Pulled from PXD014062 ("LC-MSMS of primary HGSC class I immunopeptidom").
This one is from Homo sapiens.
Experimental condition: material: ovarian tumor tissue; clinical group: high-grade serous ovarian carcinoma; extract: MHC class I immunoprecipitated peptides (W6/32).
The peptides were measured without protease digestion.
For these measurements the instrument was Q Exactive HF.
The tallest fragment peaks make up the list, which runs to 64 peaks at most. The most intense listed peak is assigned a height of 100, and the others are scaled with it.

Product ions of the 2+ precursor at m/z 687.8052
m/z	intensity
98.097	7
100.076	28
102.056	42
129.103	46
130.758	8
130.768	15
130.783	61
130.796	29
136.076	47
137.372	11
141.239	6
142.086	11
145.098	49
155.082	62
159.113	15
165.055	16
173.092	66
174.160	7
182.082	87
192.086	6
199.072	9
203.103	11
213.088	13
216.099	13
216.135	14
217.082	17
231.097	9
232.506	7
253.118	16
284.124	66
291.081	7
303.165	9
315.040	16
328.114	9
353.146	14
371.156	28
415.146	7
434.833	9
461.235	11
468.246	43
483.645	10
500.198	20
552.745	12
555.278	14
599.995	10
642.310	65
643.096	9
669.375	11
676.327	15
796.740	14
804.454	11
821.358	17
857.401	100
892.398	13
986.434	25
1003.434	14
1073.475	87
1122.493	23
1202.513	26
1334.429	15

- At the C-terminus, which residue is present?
  Y = tyrosine.

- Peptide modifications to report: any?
  None.

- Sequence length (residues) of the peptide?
  Peptide length = 13 residues.

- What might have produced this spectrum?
  ATESESQSSKSAY
Estimated confidence: 0.99
Could also be: nothing close

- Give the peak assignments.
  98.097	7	n/a
100.076	28	n/a
102.056	42	Imm-E
129.103	46	n/a
130.758	8	n/a
130.768	15	n/a
130.783	61	n/a
130.796	29	n/a
136.076	47	Imm-Y
137.372	11	n/a
141.239	6	n/a
142.086	11	n/a
145.098	49	a2
155.082	62	b2-H2O
159.113	15	n/a
165.055	16	n/a
173.092	66	b2
174.160	7	n/a
182.082	87	y1
192.086	6	n/a
199.072	9	int. ES-H2O
203.103	11	int. TE-CO
213.088	13	int. TE-H2O
216.099	13	int. SQ
216.135	14	int. SK
217.082	17	int. ES
231.097	9	int. TE
232.506	7	n/a
253.118	16	y2
284.124	66	b3-H2O
291.081	7	n/a
303.165	9	int. SSK
315.040	16	n/a
328.114	9	n/a
353.146	14	n/a
371.156	28	b4-H2O
415.146	7	n/a
434.833	9	n/a
461.235	11	n/a
468.246	43	y4
483.645	10	n/a
500.198	20	b5-H2O
552.745	12	b11-H2O(2+)
555.278	14	y5
599.995	10	n/a
642.310	65	y6
643.096	9	n/a
669.375	11	n/a
676.327	15	n/a
796.740	14	n/a
804.454	11	n/a
821.358	17	n/a
857.401	100	y8
892.398	13	n/a
986.434	25	y9
1003.434	14	n/a
1073.475	87	y10
1122.493	23	b11
1202.513	26	y11
1334.429	15	n/a

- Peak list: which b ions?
  b2 and b11.